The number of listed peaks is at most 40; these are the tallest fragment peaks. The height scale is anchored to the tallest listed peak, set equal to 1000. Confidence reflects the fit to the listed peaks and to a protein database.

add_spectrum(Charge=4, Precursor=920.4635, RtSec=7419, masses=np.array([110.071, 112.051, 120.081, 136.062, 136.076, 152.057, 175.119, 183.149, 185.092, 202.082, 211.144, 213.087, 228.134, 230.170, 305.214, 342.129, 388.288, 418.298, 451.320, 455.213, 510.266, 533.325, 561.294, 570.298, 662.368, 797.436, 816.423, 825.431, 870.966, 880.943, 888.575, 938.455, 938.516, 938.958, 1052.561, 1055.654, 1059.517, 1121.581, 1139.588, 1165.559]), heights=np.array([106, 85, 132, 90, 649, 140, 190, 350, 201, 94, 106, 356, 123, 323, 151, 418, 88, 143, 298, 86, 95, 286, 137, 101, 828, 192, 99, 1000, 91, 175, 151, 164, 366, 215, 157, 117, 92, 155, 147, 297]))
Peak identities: 175.119: y1 | 510.266: y4 | 1055.654: y6 | 816.423: y11++ | 880.943: y12++ | 938.455: y13++ | 1059.517: y15++ | 1165.559: y17++ | 418.298: b1 | 533.325: b2 | 662.368: b3 | 825.431: b4 | 938.516: b5 | 1052.561: b6 | 1139.588: b7 | 1121.581: b7-H2O | 797.436: a4 | 183.149: PL-CO internal | 185.092: SP internal | 202.082: NS internal | 211.144: PL internal | 213.087: PD internal | 228.134: LN internal | 342.129: PDE internal | 455.213: LPDE internal | 120.081: imm F | 136.076: imm Y | 305.214: whole tag | 938.958: y13++ 13C
Assignment: (+304.21)-LDEYLNSPLPDEIDENSMEDIK(+304.21)FSTR, 99%
Modified residues: a TMTpro tag on the N-terminus and a TMTpro tag on K22 | Molecular formula: C148[13C]14H254N34[15N]4O56S | Intensity explained: 82% | Bonds covered: 15 of 25 | Protein match: Chloride intracellular channel protein 4 (CLIC4, Q9Y696) | Organism: Homo sapiens | Order taken from the database: P8-L9, P10-D11, E12-I13, N16-D20, I21-K22, F23-T25

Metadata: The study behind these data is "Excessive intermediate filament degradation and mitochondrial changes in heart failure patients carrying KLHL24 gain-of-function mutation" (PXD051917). Sample organism: Homo sapiens. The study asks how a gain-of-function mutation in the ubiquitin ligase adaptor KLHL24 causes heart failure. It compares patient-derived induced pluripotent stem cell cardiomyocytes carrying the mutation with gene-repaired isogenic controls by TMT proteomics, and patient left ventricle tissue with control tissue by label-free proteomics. Digestion: trypsin. Acquired on Orbitrap Exploris 480 with HCD.